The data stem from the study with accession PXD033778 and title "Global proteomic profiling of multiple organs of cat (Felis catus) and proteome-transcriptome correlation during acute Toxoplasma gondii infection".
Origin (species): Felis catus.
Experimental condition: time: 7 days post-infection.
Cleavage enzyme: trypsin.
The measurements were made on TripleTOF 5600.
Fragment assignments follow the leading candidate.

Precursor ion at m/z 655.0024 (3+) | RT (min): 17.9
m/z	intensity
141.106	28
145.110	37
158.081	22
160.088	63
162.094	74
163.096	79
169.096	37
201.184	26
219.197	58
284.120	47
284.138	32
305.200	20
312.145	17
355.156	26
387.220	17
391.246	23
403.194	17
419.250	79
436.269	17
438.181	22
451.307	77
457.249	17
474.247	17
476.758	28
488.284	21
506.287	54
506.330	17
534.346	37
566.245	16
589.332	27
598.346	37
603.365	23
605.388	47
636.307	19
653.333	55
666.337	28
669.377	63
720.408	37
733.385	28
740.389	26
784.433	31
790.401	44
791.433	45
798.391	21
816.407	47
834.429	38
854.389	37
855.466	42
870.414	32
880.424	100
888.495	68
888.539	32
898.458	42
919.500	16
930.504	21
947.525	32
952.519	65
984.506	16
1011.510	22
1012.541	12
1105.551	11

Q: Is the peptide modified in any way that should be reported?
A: The answer is yes: an iTRAQ 8-plex tag on the N-terminus, oxidation on M3, oxidation on M12 and an iTRAQ 8-plex tag on K13.

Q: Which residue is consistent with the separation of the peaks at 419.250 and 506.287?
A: The residue mass of serine (S) is 87.032, which matches the gap of 87.037.

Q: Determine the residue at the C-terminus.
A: Residue: lysine (K).

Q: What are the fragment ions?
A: 598.346: y2, 784.433: y4, 855.466: y5, 952.519: y6, 476.758: y6^2, 419.250: b1, 506.287: b2, 653.333: b3, 1011.510: b7, 488.284: b2-18, 636.307: b3-17, 834.429: b6-64, 880.424: b6-18

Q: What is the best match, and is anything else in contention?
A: (+304.21)-NSM(+15.99)SGTLPADAM(+15.99)K(+304.21)
Match confidence: secure, 99%

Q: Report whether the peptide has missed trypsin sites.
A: No site was missed.